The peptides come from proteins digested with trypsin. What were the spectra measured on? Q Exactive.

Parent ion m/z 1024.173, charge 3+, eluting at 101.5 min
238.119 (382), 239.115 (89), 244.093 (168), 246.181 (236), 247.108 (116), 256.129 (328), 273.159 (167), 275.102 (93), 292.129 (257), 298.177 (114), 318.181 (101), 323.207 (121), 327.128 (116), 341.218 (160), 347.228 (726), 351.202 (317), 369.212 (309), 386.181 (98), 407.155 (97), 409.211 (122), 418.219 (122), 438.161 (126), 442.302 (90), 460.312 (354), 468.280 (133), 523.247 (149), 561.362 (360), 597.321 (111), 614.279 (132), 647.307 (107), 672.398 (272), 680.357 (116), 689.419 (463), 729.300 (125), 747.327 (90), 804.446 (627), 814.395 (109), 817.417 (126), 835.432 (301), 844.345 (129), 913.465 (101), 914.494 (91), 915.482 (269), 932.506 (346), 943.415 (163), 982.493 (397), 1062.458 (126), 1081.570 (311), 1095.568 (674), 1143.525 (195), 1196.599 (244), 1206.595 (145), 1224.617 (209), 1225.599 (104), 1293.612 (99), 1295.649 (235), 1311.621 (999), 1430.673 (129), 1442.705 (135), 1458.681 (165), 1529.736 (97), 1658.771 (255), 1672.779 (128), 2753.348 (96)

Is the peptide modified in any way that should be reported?
No modification to report.

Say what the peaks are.
* 246.181 = y2
* 347.228 = y3
* 460.312 = y4
* 561.362 = y5
* 689.419 = y6
* 804.446 = y7
* 932.506 = y8
* 1095.568 = y9
* 1224.617 = y10
* 1295.649 = y11
* 1442.705 = y12
* 1672.779 = y14
* 1143.525 = y19^2
* 2753.348 = y24
* 318.181 = b3
* 914.494 = b9
* 442.302 = y4-H2O
* 672.398 = y6-NH3
* 915.482 = y8-NH3
* 1206.595 = y10-H2O
* 238.119 = internal PAS-H2O
* 239.115 = internal TH
* 244.093 = internal QD
* 256.129 = internal PAS
* 292.129 = internal YQ
* 369.212 = internal IPAS
* 386.181 = internal THF
* 407.155 = internal YQD
* 468.280 = internal PASLV
* 597.321 = internal PASLVE

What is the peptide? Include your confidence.
GFIPASLVETHFVDDFAEYQDQTLTVK - very high

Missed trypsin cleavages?
It has none.

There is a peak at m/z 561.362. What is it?
Peak m/z 561.362 -> y5: the last 5 residues (TLTVK), charge 1+.

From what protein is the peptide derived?
S1 motif domain-containing protein (BG04_1262, A0A0B6AJK4), residues 125 to 151.

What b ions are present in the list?
b3 and b9.